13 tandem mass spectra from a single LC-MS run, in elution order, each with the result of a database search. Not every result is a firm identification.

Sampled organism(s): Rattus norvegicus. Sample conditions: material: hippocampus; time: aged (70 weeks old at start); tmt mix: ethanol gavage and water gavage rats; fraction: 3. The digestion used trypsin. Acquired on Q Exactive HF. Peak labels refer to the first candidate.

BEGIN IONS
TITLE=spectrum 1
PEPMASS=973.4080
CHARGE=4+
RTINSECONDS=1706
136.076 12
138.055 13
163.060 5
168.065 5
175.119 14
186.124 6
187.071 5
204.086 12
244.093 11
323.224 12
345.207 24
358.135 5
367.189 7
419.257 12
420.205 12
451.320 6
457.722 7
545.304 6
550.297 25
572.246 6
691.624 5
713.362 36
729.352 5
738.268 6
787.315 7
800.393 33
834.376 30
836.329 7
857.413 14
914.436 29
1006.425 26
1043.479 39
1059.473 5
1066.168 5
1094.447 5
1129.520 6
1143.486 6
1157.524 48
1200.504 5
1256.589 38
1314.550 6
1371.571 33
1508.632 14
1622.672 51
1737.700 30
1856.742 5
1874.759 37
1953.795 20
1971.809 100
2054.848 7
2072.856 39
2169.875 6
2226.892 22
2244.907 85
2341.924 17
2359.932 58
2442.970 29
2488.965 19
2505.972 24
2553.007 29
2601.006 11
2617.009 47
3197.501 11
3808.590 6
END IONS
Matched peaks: 1971.809 is y19, 2244.907 is y22, 2359.932 is y23, 1622.672 is y16, 1157.524 is b8, 2617.009 is y25-H2O, 1043.479 is b7, 2072.856 is y20, 1256.589 is b9, 1874.759 is y18, 713.362 is b3, 800.393 is b4, 1371.571 is y13, 1737.700 is y17, 834.376 is y6, 914.436 is b6, 2442.970 is y24-CH4SO, 1006.425 is y8, 550.297 is b2, 2226.892 is y22-H2O, 1953.795 is y19-H2O, 2488.965 is y24-H2O, 2341.924 is y23-H2O, 175.119 is y1, 857.413 is b5, 1508.632 is y14, 136.076 is Imm-Y, 419.257 is b1, 244.093 is internal EN, 787.315 is y23+++, 836.329 is y24+++, 2054.848 is y20-H2O, 1143.486 is y9, 2169.875 is y21-H2O, 545.304 is y4, 1314.550 is y12, 572.246 is y9++, 1129.520 is a8, 1200.504 is y10, 691.624 is y20+++, 1856.742 is y18-H2O, 187.071 is internal GE, 1094.447 is y21++, 358.135 is internal GGEN
Proposed peptides:
  (tmtpro)-NMYSGGENVQM(ox)N(deam)GDTPHDGGHGGGGHGDC(cam)EELQR - 0.90

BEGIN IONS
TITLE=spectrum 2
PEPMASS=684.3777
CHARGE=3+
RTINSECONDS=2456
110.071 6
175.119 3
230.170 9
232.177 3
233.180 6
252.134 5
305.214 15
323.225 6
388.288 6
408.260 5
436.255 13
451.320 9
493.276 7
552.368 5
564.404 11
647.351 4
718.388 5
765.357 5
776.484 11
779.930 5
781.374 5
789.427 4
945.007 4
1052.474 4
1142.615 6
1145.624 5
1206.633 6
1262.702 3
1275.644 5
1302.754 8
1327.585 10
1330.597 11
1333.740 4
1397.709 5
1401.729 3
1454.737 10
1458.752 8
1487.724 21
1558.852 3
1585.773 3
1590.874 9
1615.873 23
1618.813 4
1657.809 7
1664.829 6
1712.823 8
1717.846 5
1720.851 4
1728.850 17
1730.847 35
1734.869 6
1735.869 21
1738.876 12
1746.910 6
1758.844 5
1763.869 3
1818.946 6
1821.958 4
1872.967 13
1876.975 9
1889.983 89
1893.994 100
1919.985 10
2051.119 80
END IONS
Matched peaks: 2051.119 is prec, 1615.873 is y14, 1487.724 is b13, 305.214 is cleaved tag, 436.255 is b1, 564.404 is y2, 776.484 is y4, 451.320 is y1, 493.276 is b2, 1275.644 is b11, 779.930 is y13++, 408.260 is a1, 718.388 is b5, 1333.740 is y10, 789.427 is b6, 647.351 is b4, 1262.702 is y9, 1558.852 is y13
Proposed peptides:
  (tmtpro)-MGPGAASGGERPN(deam)LK(tmtpro) - 0.95

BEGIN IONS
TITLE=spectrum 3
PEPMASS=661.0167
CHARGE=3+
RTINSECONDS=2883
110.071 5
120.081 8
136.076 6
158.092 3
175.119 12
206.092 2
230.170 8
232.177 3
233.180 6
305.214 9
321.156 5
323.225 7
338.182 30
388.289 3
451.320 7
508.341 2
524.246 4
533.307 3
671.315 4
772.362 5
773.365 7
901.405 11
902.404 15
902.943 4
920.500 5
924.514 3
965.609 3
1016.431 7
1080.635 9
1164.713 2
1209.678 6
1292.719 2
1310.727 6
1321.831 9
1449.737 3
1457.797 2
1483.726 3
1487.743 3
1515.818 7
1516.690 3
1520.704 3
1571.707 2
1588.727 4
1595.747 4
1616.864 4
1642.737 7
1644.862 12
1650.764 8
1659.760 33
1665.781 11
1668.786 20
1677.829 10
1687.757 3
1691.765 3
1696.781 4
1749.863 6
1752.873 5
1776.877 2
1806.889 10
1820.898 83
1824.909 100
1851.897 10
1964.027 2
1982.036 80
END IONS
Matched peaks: 338.182 is y2, 175.119 is y1, 901.405 is y7, 305.214 is cleaved tag, 1080.635 is b4, 120.081 is Imm-F, 1016.431 is y8, 1310.727 is b6, 136.076 is Imm-Y, 1209.678 is b5, 772.362 is y6, 321.156 is y2-NH3, 671.315 is y5, 524.246 is y4, 158.092 is y1-NH3, 965.609 is b3, 533.307 is b2, 1292.719 is b6-H2O, 1457.797 is b7
Proposed peptides:
  (tmtpro)-PMK(tmtpro)DETFGEYR - 0.99

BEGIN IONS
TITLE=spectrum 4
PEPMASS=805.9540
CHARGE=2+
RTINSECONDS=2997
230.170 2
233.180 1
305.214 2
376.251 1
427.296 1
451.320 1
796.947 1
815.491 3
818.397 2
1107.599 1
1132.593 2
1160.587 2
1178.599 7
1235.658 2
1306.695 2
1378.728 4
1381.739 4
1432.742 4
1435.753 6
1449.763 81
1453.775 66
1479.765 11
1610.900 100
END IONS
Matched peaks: 1610.900 is prec, 1235.658 is y8, 1160.587 is b8, 1132.593 is a8, 818.397 is b4, 305.214 is cleaved tag, 1107.599 is y7, 796.947 is prec-H2O++, 376.251 is b1, 451.320 is y1
Proposed peptides:
  (tmtpro)-AQYESLAAK(tmtpro) plus a sodium ion in place of a proton (+21.982 Da), site not determined - 0.40

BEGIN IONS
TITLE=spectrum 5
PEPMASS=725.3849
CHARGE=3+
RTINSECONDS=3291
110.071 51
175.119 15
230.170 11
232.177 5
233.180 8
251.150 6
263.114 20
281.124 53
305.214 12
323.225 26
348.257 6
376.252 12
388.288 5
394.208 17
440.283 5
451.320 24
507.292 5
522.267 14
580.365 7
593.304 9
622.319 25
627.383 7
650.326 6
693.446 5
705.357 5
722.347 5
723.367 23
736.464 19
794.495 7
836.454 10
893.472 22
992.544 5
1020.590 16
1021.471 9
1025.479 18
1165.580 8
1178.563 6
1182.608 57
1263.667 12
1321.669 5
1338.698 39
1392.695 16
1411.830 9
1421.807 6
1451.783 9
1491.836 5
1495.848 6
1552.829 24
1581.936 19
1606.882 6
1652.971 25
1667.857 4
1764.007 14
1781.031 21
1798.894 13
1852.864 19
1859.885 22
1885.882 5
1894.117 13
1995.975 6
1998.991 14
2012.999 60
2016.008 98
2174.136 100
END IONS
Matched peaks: 2174.136 is prec, 1182.608 is y7, 1338.698 is y9, 622.319 is b3, 1552.829 is y11, 723.367 is b4, 893.472 is b6, 736.464 is y3, 175.119 is y1, 1798.894 is y13, 1263.667 is y8-H2O, 376.252 is b1, 305.214 is cleaved tag, 836.454 is b5, 1451.783 is y10, 1165.580 is y7-NH3, 348.257 is a1, 507.292 is b2, 1321.669 is y9-NH3, 992.544 is b7, 705.357 is b4-H2O, 1667.857 is y12
Proposed peptides:
  (tmtpro)-AMDTLGVEYGD(-h2o)K(tmtpro)ER - 0.50
  (tmtpro)-AMDTLGVE(-h2o)YGDK(tmtpro)ER - 0.40
Localization is not certain.

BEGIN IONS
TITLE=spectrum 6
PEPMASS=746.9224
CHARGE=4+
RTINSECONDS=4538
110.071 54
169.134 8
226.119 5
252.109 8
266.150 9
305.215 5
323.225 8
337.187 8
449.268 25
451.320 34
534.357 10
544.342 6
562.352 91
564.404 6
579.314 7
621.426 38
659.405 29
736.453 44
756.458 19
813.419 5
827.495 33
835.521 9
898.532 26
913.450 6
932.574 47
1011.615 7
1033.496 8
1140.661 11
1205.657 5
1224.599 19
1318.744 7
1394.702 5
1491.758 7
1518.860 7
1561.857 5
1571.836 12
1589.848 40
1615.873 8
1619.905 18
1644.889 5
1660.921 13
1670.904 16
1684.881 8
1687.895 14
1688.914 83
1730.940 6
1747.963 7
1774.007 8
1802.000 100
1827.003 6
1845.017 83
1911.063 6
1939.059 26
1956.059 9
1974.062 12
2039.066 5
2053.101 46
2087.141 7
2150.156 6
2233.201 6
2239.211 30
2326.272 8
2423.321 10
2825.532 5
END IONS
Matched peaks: no assignments
Proposed peptides: no peptide assigned

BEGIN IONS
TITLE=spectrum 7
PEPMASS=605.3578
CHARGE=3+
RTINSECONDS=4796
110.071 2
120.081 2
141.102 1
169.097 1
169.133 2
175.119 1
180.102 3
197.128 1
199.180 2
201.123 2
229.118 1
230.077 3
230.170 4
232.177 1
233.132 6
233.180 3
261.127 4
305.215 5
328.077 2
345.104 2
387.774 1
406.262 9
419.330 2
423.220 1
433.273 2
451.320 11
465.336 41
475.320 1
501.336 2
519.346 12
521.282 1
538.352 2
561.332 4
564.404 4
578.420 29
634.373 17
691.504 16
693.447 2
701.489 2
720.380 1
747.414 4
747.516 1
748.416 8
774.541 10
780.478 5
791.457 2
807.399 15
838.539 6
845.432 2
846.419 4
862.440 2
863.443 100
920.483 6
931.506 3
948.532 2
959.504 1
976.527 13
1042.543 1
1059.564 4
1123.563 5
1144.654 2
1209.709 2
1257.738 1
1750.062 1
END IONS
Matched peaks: 807.399 is b4, 451.320 is y1, 920.483 is b5, 305.215 is cleaved tag, 780.478 is y4, 564.404 is y2, 561.332 is b2, 433.273 is b1, 693.447 is y3
Proposed peptides:
  (tmtpro)-QQMDLISELK(tmtpro) with an M+1 precursor - 0.90

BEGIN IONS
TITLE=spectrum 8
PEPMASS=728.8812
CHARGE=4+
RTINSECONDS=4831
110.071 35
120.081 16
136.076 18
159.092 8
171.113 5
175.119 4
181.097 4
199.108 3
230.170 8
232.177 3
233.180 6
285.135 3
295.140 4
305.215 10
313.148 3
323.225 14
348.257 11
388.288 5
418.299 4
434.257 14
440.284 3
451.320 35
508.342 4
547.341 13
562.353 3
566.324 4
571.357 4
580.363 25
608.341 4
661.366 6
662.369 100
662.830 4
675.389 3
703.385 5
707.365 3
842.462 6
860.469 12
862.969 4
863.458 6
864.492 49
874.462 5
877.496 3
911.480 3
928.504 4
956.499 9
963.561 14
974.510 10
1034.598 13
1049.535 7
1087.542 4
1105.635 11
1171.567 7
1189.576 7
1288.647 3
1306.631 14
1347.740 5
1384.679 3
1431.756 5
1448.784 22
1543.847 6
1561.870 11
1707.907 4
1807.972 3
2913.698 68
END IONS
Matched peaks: 662.369 is b3, 864.492 is y4, 110.071 is Imm-H, 451.320 is y1, 580.363 is y2, 1448.784 is y10, 136.076 is Imm-Y, 120.081 is Imm-F, 963.561 is y5, 434.257 is b1, 1034.598 is y6, 547.341 is b2, 860.469 is b5, 1105.635 is y7, 1561.870 is y11, 974.510 is b6, 305.215 is cleaved tag, 956.499 is b6-H2O, 1171.567 is b8-NH3, 842.462 is b5-H2O, 1543.847 is y11-H2O, 1347.740 is y9, 1431.756 is y10-NH3, 171.113 is internal AV, 181.097 is internal PT-H2O, 1707.907 is y12-NH3, 862.969 is y12++, 608.341 is y8-H2O++, 1087.542 is b7-H2O, 199.108 is internal PT, 285.135 is internal HF, 562.353 is y2-H2O, 1807.972 is y13
Proposed peptides:
  (tmtpro)-ELDPTNMT(-h2o)YITNQAAVHFEK(tmtpro) - 0.85

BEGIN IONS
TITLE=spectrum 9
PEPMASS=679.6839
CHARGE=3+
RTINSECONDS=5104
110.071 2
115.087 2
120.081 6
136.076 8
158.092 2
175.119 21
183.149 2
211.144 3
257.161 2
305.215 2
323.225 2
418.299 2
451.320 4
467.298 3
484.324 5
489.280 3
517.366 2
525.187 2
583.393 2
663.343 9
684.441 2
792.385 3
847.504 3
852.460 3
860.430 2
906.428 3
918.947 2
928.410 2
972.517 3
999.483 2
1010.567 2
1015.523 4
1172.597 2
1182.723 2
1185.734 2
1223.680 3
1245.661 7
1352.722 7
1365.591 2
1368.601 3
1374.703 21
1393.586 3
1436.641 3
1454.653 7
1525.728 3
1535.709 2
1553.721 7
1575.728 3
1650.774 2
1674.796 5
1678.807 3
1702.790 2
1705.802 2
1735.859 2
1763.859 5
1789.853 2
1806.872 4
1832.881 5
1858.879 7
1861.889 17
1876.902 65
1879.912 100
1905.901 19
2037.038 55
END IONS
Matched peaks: 2037.038 is prec, 175.119 is y1, 1374.703 is y11, 663.343 is b3, 136.076 is Imm-Y, 1454.653 is b9, 1553.721 is b10, 484.324 is y4, 1763.859 is b12, 467.298 is y4-NH3, 1525.728 is a10, 847.504 is y7, 1223.680 is y10, 1436.641 is b9-H2O, 1010.567 is y8, 1650.774 is b11, 928.410 is b5, 684.441 is y6, 1535.709 is b10-H2O, 305.215 is cleaved tag, 583.393 is y5, 158.092 is y1-NH3, 1735.859 is a12, 257.161 is y2-NH3
Proposed peptides:
  (tmtpro)-GWDENVYYTVPLVR and a sodium ion in place of a proton (+21.982 Da), position not fixed by the fragments - 0.90

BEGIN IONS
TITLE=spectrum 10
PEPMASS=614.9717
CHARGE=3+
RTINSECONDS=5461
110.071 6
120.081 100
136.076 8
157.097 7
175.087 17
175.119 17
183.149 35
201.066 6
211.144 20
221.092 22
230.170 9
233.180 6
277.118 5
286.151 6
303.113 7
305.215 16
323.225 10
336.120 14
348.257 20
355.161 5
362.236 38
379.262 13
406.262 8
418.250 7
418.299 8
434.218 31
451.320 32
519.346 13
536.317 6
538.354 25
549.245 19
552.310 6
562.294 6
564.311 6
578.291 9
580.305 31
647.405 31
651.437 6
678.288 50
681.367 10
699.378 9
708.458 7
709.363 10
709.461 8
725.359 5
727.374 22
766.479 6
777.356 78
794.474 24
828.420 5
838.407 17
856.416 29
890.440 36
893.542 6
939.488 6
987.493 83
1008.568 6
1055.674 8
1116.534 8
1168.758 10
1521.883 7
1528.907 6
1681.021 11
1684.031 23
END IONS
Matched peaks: 120.081 is Imm-F, 987.493 is y8, 777.356 is y6, 678.288 is y5, 362.236 is b1, 890.440 is y7, 183.149 is internal PL-CO, 580.305 is b2, 434.218 is y3, 856.416 is b4, 727.374 is b3, 211.144 is internal PL, 549.245 is y4, 175.119 is y1, 838.407 is b4-H2O, 305.215 is cleaved tag, 709.363 is b3-H2O, 699.378 is a3, 1116.534 is y9, 562.294 is b2-H2O, 286.151 is y2-NH3, 552.310 is a2, 277.118 is internal FE, 828.420 is a4
Proposed peptides:
  (tmtpro)-GW(diox)FEPLVEDMQR - 0.90

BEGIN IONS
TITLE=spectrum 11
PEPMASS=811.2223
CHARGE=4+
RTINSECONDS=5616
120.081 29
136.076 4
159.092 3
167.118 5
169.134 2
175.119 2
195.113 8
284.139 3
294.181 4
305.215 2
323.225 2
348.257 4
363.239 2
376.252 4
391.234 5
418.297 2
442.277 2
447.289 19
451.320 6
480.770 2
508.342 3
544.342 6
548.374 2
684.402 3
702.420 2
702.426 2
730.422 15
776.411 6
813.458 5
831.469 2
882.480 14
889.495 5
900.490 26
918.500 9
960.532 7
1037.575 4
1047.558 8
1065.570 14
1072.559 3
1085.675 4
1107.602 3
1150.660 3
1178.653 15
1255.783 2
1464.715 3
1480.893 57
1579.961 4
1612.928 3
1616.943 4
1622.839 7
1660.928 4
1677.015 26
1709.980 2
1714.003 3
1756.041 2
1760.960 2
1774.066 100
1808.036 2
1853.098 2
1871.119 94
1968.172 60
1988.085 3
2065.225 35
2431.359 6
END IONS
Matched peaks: 120.081 is Imm-F, 900.490 is y5-H2O, 918.500 is y5, 960.532 is b6, 451.320 is y1, 776.411 is b4, 889.495 is b5, 813.458 is y4-H2O, 1107.602 is b7, 305.215 is cleaved tag, 831.469 is y4
Proposed peptides:
  (tmtpro)-EVQDLAFLDVVSK(tmtpro)LRSHENK(tmtpro) with an M+2 precursor - 0.90

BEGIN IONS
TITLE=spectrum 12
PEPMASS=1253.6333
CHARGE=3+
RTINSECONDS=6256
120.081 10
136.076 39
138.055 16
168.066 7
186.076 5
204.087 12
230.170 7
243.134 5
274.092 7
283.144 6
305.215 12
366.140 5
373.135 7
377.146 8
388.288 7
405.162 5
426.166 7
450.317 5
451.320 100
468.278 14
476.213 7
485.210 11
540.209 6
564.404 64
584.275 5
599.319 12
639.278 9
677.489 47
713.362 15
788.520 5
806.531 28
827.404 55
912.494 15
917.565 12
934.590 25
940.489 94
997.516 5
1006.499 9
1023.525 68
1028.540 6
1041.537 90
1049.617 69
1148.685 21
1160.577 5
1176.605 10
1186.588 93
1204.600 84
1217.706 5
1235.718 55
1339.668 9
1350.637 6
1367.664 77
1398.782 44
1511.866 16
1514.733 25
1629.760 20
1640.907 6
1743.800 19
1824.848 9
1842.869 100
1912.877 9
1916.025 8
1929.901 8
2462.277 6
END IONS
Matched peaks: 1842.869 is b12, 451.320 is y1, 940.489 is b5, 1186.588 is b7-H2O, 1041.537 is b6, 1204.600 is b7, 1367.664 is b8, 1049.617 is y6, 1023.525 is b6-H2O, 564.404 is y2, 827.404 is b4, 1235.718 is y8, 677.489 is y3, 1398.782 is y9, 136.076 is Imm-Y, 806.531 is y4, 1514.733 is b9, 934.590 is y5, 1148.685 is y7, 1629.760 is b10, 1743.800 is b11, 1511.866 is y10, 912.494 is a5, 713.362 is b3, 468.278 is b1, 917.565 is y5-NH3, 599.319 is b2, 305.215 is cleaved tag, 120.081 is Imm-F, 1176.605 is a7, 1912.877 is b13-NH3, 1339.668 is a8, 1824.848 is b12-H2O, 1916.025 is y14, 377.146 is internal FDN, 1929.901 is b13, 426.166 is internal YFD, 373.135 is internal DQE, 476.213 is internal FDNV, 540.209 is internal YFDN, 1350.637 is b8-NH3, 1640.907 is y11, 1217.706 is y8-H2O, 788.520 is y4-H2O, 243.134 is internal EI, 405.162 is internal SSTE
Proposed peptides:
  (tmtpro)-YMNNITYYFDNVSSTEIYSVDQELLK(tmtpro) with an M+1 precursor - 0.99

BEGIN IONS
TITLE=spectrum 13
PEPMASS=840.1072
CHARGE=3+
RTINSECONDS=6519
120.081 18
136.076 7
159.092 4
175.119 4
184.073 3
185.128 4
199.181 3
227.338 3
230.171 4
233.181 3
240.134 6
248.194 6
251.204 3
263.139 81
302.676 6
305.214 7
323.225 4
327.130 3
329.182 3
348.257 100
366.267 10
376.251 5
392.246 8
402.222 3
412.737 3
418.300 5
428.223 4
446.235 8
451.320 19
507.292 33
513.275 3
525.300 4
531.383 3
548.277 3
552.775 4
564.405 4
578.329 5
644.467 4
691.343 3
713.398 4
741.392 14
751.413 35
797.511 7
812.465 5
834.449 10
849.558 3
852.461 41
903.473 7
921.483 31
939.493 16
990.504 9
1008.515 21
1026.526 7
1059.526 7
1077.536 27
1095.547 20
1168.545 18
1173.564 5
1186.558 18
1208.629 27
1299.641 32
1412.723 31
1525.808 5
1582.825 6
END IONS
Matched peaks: 348.257 is a1, 263.139 is y2, 852.461 is b5, 751.413 is b4, 507.292 is b2, 1299.641 is b9, 921.483 is b6-H2O, 1412.723 is b10, 1008.515 is b7-H2O, 120.081 is Imm-F, 1168.545 is b8-H2O, 1186.558 is b8, 939.493 is b6, 834.449 is b5-H2O, 305.214 is cleaved tag, 1026.526 is b7, 1582.825 is b12, 1525.808 is b11, 376.251 is b1, 185.128 is internal LA, 329.182 is internal GSLA
Proposed peptides:
  (tmtpro)-AMPFTSSC(cam)LIIGSLALTGMPF - 0.99